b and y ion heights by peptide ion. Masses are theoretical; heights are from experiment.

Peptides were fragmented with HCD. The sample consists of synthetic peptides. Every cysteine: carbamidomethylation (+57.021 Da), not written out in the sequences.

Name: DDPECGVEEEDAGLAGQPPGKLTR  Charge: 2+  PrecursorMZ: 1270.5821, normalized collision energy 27
1155.5552=100% [y22 2+]
768.4727=69% [y7]
1265.7324=16% [y13]
773.2770=12% [b7]
1024.5898=11% [y10]
953.5527=11% [y9]
1213.0686=11% [y23 2+]
1042.5074=9% [y20 2+]
1194.6953=8% [y12]
1380.7594=6% [y14]
671.4199=6% [y6]
1275.4318=6% [b11]
902.3196=5% [b8]
1772.6915=5% [b17]
389.2507=4% [y3]
1509.8020=4% [y15]
962.4922=4% [y19 2+]
1031.3622=4% [b9]
1160.4048=4% [b10]
1638.8446=4% [y16]
175.1190=4% [y1]
896.5312=4% [y8]
1346.4689=4% [b12]
1587.6116=4% [b15]
674.2086=3% [b6]
1516.5745=3% [b14]
276.1666=3% [y2]
1767.8872=3% [y17]
1137.6738=3% [y11]
1403.4904=2% [b13]
617.1872=2% [b5]
457.1565=2% [b4]
884.4472=2% [y17 2+]
1923.9771=1% [y19]
517.3456=1% [y4]
933.9814=1% [y18 2+]
574.3671=1% [y5]

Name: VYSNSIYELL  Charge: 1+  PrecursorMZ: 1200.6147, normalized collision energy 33
263.1390=100% [b2]
551.2460=89% [b5]
350.1711=47% [b3]
245.1860=34% [y2]
464.2140=28% [b4]
664.3301=28% [b6]
956.4360=13% [b8]
132.1019=11% [y1]
827.3934=9% [b7]

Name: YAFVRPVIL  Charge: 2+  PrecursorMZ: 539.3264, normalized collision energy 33
843.5451=100% [y7]
235.1077=41% [b2]
914.5822=39% [y8]
833.4669=35% [b7]
696.4767=31% [y6]
132.1019=18% [y1]
597.4083=17% [y5]
946.5509=14% [b8]
245.1860=10% [y2]
637.3456=9% [b5]
382.1761=6% [b3]
367.7029=5% [b6 2+]
441.3072=4% [y4]
417.2371=3% [b7 2+]
319.1765=2% [b5 2+]
734.3984=1% [b6]
481.2445=1% [b4]
473.7791=1% [b8 2+]
344.2544=1% [y3]

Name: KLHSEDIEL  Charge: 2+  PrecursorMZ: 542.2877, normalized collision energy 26
476.7404=100% [b8 2+]
823.4308=56% [b7]
952.4734=50% [b8]
132.1019=32% [y1]
710.3468=25% [b6]
412.2191=24% [b7 2+]
355.6770=13% [b6 2+]
379.2452=9% [b3]
261.1445=8% [y2]

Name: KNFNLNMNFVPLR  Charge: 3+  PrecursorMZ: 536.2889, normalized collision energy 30
385.2558=100% [y3]
631.3926=34% [y5]
484.3242=33% [y4]
745.4355=25% [y6]
731.3835=20% [b6]
617.3406=12% [b5]
175.1190=12% [y1]
504.2565=10% [b4]
193.1315=10% [y3 2+]
562.2713=8% [b9 2+]
976.4669=8% [b8]
862.4240=7% [b7]
876.4760=6% [y7]
288.2030=4% [y2]
1123.5353=4% [b9]
431.7156=3% [b7 2+]
366.1954=3% [b6 2+]
242.6657=3% [y4 2+]
390.2136=3% [b3]
488.7371=2% [b8 2+]
243.1452=1% [b2]
438.7416=1% [y7 2+]
495.7631=1% [y8 2+]
1222.6038=1% [b10]
252.6319=1% [b4 2+]

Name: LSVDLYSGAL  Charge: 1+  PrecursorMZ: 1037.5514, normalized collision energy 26
906.4567=100% [b9]
415.2187=88% [b4]
691.3661=73% [b6]
510.2558=72% [y5]
528.3028=57% [b5]
778.3981=38% [b7]
835.4196=30% [b8]
623.3399=26% [y6]
347.1925=14% [y4]
738.3668=12% [y7]
837.4352=10% [y8]
201.1234=7% [b2]
260.1605=7% [y3]
924.4673=3% [y9]
203.1390=2% [y2]
300.1918=2% [b3]

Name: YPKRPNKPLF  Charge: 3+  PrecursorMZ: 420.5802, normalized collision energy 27
548.8349=100% [y9 2+]
500.3085=20% [y8 2+]
547.8271=19% [b9 2+]
166.0863=13% [y1]
376.2231=4% [y3]
442.7587=3% [b7 2+]
491.2851=2% [b8 2+]
261.1234=2% [b2]
436.2610=1% [y7 2+]
884.5101=1% [b7]
279.1703=1% [y2]
715.4138=1% [y6]
273.1634=1% [b4 2+]
545.3195=1% [b4]
504.3181=1% [y4]
871.5148=1% [y7]
999.6098=1% [y8]
756.4152=1% [b6]
358.2105=1% [y6 2+]
389.2183=1% [b3]
378.7112=1% [b6 2+]

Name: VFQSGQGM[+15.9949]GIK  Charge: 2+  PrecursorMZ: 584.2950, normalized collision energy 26
793.3873=100% [y8]
921.4459=64% [y9]
247.1441=42% [b2]
461.2266=41% [y9 2+]
706.3552=35% [y7]
534.7607=34% [y10 2+]
375.2027=22% [b3]
521.2752=20% [y5]
147.1128=13% [y1]
317.2183=8% [y3]
1068.5143=7% [y10]
649.3338=6% [y6]
462.2347=6% [b4]
1021.4772=2% [b10]
464.2537=2% [y4]
260.1969=1% [y2]
519.2562=1% [b5]
851.3716=1% [b8]
353.6812=1% [y7 2+]
647.3148=1% [b6]
908.3931=1% [b9]

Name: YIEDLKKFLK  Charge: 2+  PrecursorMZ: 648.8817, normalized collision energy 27
1020.6088=100% [y8]
510.8080=44% [y8 2+]
277.1547=36% [b2]
891.5662=29% [y7]
567.3501=29% [y9 2+]
1150.6506=28% [b9]
147.1128=21% [y1]
663.4552=17% [y5]
776.5392=15% [y6]
1037.5667=14% [b8]
535.3602=13% [y4]
521.2242=12% [b4]
575.8290=9% [b9 2+]
260.1969=9% [y2]
1133.6929=8% [y9]
407.2653=8% [y3]
890.4982=7% [b7]
406.1973=6% [b3]
634.3083=3% [b5]

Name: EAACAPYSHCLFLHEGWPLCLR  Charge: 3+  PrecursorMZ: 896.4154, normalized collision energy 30
1093.0271=100% [y17 2+]
658.3705=80% [y5]
901.4713=70% [y7]
1030.5139=51% [y8]
1167.5728=29% [y9]
1128.5457=28% [y18 2+]
201.0870=25% [b2]
584.2900=25% [y9 2+]
175.1190=22% [y1]
919.4531=13% [y14 2+]
272.1241=12% [b3]
1280.6569=12% [y10]
1044.5007=11% [y16 2+]
844.4498=10% [y6]
962.9691=8% [y15 2+]

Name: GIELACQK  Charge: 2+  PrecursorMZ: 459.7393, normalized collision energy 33
748.3658=100% [y6]
506.2391=86% [y4]
171.1128=68% [b2]
619.3232=63% [y5]
435.2020=55% [y3]
300.1554=22% [b3]
147.1128=21% [y1]
275.1714=20% [y2]
253.6232=4% [y4 2+]
310.1653=2% [y5 2+]
484.2766=1% [b5]

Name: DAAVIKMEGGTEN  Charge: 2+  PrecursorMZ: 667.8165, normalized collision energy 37
258.1085=100% [b3]
187.0713=74% [b2]
133.0608=39% [y1]
357.1768=35% [b4]
865.3720=8% [y8]
978.4561=8% [y9]
470.2609=5% [b5]
729.3964=5% [b7]
262.1034=4% [y2]
858.4390=2% [b8]
477.1940=2% [y5]
1077.5245=2% [y10]
737.2770=2% [y7]
606.2366=2% [y6]
363.1510=2% [y3]
915.4604=1% [b9]
420.1725=1% [y4]
972.4819=1% [b10]
1148.5616=1% [y11]

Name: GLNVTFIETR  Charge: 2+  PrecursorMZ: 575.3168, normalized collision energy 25
766.4094=100% [y6]
665.3617=37% [y5]
285.1557=35% [b3]
865.4778=19% [y7]
979.5208=18% [y8]
518.2933=16% [y4]
384.2242=15% [b4]
171.1128=10% [b2]
405.2092=9% [y3]
485.2718=8% [b5]
490.2640=5% [y8 2+]
276.1666=4% [y2]
632.3402=3% [b6]
745.4243=2% [b7]
175.1190=2% [y1]
546.8060=1% [y9 2+]
433.2425=1% [y7 2+]